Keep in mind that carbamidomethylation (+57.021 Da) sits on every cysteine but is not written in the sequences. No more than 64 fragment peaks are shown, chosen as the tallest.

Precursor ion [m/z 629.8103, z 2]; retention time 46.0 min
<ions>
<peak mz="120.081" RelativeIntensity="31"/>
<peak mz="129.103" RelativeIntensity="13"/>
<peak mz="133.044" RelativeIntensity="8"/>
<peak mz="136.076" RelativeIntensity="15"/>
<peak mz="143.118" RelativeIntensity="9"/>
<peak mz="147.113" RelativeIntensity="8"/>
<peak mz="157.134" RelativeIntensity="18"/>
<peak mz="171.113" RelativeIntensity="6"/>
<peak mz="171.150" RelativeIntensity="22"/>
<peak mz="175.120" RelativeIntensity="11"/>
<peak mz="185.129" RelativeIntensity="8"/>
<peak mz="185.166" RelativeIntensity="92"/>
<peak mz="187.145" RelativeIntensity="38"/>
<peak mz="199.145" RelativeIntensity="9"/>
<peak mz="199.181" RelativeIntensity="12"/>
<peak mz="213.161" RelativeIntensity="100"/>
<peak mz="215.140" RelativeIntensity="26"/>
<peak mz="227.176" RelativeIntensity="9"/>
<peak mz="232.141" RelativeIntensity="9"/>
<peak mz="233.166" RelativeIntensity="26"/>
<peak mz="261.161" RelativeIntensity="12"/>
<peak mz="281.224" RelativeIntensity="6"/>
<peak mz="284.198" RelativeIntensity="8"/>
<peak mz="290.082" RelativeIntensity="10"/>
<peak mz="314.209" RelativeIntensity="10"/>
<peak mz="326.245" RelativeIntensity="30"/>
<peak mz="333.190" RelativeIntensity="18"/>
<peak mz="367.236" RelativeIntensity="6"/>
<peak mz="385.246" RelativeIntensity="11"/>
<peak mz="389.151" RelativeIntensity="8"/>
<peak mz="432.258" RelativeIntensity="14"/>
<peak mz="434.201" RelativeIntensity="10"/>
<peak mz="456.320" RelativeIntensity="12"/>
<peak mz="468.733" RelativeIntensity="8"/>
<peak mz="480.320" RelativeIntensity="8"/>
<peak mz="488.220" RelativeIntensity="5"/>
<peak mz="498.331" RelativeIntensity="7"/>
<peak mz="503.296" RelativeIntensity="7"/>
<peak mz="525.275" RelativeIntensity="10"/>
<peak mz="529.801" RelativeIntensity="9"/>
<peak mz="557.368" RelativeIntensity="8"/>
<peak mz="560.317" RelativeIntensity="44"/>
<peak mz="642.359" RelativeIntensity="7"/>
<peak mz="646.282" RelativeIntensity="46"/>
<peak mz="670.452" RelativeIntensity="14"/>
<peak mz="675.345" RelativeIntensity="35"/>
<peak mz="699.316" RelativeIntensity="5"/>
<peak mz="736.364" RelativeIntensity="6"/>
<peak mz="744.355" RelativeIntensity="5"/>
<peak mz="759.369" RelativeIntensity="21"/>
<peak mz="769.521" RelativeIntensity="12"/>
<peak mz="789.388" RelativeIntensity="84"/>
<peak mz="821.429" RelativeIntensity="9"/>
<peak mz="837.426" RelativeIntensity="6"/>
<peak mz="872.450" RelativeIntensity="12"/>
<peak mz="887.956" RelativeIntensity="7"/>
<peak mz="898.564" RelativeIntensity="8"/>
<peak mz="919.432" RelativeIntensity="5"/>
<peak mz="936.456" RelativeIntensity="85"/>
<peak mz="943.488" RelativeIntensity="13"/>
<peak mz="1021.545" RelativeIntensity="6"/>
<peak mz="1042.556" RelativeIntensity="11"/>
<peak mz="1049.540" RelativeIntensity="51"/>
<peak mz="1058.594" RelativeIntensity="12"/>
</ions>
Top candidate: AIFDIYCQTK (0.90)
PTMs: only the fixed ones | Monoisotopic mass: 1257.6064 Da | Mass error: -0.2 ppm | Matched intensity: 13% | Cleavages seen: 3 of 9 | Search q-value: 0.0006 | Measured neutral mass: 1257.606 Da
Annotation:
120.081  Imm-F
129.103  y1-H2O
133.044  Imm-C(cam)
136.076  Imm-Y
147.113  y1
157.134  a2
185.129  b2
560.317  b5
699.316  y5
Looks chimeric with: TIVALLPDSGDR/2 at m/z 628.85, with y1 175.120, b2 215.140, b3 314.209, b4 385.246, y4 434.201, b5 498.331, y6 646.282, y8 872.450, y9 943.488, y10 1042.556

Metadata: Sample conditions: organism: mouse cecal microbiota; treatment: 100% U-13C glucose labelling; medium: deoxygenated M9 medium with 0.3 g/L sodium thioglycolate; setting: anaerobic incubation. Proteins were subjected to digestion with trypsin. Fragmentation: HCD; instrument: Orbitrap Fusion Lumos.